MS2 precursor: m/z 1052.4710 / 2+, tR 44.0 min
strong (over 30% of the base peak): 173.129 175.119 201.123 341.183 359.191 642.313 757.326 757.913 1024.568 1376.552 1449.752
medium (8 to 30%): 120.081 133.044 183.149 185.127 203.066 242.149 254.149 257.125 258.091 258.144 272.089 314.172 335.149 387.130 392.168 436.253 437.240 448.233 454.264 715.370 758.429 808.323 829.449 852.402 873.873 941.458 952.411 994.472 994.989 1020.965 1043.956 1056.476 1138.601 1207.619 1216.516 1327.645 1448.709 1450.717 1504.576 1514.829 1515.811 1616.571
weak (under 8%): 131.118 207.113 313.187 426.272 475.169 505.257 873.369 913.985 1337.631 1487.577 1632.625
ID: SLGTIQQC(cam)C(cam)DAIDH(cam)LC(cam)R
Chance of being right: 0.75
Alternative assignments: none
Ion assignments: {"y1": 175.119, "y2": 335.149, "y3": 448.233, "y4": 642.313, "y7": 941.458, "y8": 1056.476, "y9": 1216.516, "y10": 1376.552, "y13^2": 873.369, "y15^2": 952.411, "b2": 201.123, "b3": 258.144, "b4": 359.191, "y11-NH3": 1487.577, "y12-NH3^2": 808.323, "b4-H2O": 341.183, "b5-H2O": 454.264, "a2": 173.129, "parent-NH3^2": 1043.956, "int AI": 185.127, "int IQ": 242.149, "int QQ": 257.125, "immonium C(cam)": 133.044, "y13^2+i": 873.873}

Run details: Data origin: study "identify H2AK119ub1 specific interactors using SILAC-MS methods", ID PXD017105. Sample species: Homo sapiens. The sample: strain: HEK293T; material: nuclear extract pull-down; extract: mononucleosome pull-down, in-gel digest; bait: H2AK119ub1 mononucleosome and unmodified H2A mononucleosome mixed. The protein sample was treated with trypsin for digestion. Recorded with HCD fragmentation (instrument: Q Exactive).